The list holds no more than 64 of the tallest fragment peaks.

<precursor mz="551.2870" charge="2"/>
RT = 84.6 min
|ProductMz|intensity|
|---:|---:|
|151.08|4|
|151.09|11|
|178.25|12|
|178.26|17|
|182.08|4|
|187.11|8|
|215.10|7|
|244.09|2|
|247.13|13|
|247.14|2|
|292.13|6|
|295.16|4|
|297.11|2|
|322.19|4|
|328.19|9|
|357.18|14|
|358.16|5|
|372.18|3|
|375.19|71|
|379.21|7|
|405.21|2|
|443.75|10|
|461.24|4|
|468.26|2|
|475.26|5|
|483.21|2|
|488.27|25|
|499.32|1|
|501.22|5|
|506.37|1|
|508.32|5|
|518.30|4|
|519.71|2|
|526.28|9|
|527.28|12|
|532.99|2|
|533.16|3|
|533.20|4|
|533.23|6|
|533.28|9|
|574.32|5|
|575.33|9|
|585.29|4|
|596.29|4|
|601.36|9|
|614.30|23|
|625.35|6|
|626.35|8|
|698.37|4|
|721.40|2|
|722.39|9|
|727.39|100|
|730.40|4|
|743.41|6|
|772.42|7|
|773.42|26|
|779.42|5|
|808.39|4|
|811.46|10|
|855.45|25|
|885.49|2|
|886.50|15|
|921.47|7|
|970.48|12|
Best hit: EEIELLQDL
Reliability: 0.99
Calculated monoisotopic mass: 1100.5601 Da | Mass error: -0.6 ppm | Intensity explained: 51% | Bond coverage: 6 of 8 | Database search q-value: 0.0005 | Protein: PHD finger protein 11 (PHF11, Q9UIL8) | Residues: 298-306 | Observed mass: 1100.559 Da | Stretches of unproven order: E1-I3
Annotation:
247.13  y(2)
375.19  y(3)
488.27  y(4)
601.36  y(5)
730.40  y(6)
372.18  b(3)
501.22  b(4)
614.30  b(5)
727.39  b(6)
855.45  b(7)
970.48  b(8)
357.18  y(3)-H2O
358.16  y(3)-NH3
483.21  b(4)-H2O
596.29  b(5)-H2O
244.09  internal QD
Likely interfering peptide: DVIFVFGFR (2+), giving b(2) 215.10, y(2) 322.19, b(3) 328.19, y(3) 379.21, b(4) 475.26, y(4) 526.28, b(5) 574.32, y(5) 625.35, b(6) 721.40, y(6) 772.42, y(7) 885.49

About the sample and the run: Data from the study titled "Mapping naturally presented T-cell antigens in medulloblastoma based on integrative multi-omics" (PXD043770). The sample was taken from Homo sapiens. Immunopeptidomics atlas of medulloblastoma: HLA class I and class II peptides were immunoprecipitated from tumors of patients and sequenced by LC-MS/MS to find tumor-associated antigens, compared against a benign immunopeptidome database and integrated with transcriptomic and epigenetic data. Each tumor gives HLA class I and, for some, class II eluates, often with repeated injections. Sample conditions: material: brain tumor tissue; clinical group: medulloblastoma; extract: HLA class I immunoprecipitation (W6/32). These are peptides measured without any protease digest. Data were collected with CID fragmentation on Orbitrap Fusion Lumos.